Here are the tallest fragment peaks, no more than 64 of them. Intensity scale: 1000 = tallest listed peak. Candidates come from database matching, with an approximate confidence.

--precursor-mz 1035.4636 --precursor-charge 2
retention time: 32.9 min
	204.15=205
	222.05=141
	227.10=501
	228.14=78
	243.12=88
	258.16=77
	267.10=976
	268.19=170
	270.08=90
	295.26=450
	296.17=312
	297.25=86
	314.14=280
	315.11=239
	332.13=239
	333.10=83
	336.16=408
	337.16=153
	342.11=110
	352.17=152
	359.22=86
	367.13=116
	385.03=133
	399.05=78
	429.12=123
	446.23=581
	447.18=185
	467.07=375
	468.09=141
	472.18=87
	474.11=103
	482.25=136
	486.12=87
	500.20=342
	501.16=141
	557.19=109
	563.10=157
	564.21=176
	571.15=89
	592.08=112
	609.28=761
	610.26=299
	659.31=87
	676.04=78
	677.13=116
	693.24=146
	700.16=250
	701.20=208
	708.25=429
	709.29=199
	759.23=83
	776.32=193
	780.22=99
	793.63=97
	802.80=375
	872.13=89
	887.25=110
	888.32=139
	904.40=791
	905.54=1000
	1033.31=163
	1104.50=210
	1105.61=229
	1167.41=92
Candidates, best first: {"MYGDPESADAEPVVYNQGK": "99%"}
Elemental formula: C89H132N22O33S; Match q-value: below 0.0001; Protein match: Polyketide synthase PksN (pksN, O31782); Neutral mass: 2068.913 Da; Stretches of unproven order: M1-Y2, A8-D9, A10-E11, P12-V13, G18-K19
Fragment matches:
204.15 → y2
267.10 → a2
314.14 → y3-H2O
332.13 → y3
352.17 → b3
429.12 → y4-NH3
446.23 → y4
447.18 → y4 iso1
467.07 → b4
468.09 → b4 iso1
564.21 → b5
609.28 → y5
676.04 → b6-NH3
693.24 → b6
708.25 → y6
709.29 → y6 iso1
780.22 → b7
802.80 → y15++
888.32 → y17++
904.40 → y8
1104.50 → y10

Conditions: Sample origin: Bacillus subtilis subsp. subtilis NCIB 3610 = ATCC 6051 = DSM 10. Time-resolved study of metabolic remodeling during pellicle biofilm development in Bacillus subtilis, combining metabolomics, transcriptomics and proteomics. Biofilm cells were sampled at time points from 8 to 32 hours of growth; these runs are proteomic analyses of late biofilm time points. Cell pellets lysed in 6 M guanidine HCl with heating, methanol precipitation, reduction/alkylation (TCEP/CAA) in urea, overnight trypsin digestion, Strata-X desalting; peptides analysed by nanoLC-MS/MS on Orbitrap instruments. Conditions of this sample: strain: NCIB 3610; material: pellicle biofilm cells; time: 32 h. The peptides result from digestion with trypsin. MS/MS fragmentation: HCD. Fragment tolerance: 0.5 m/z.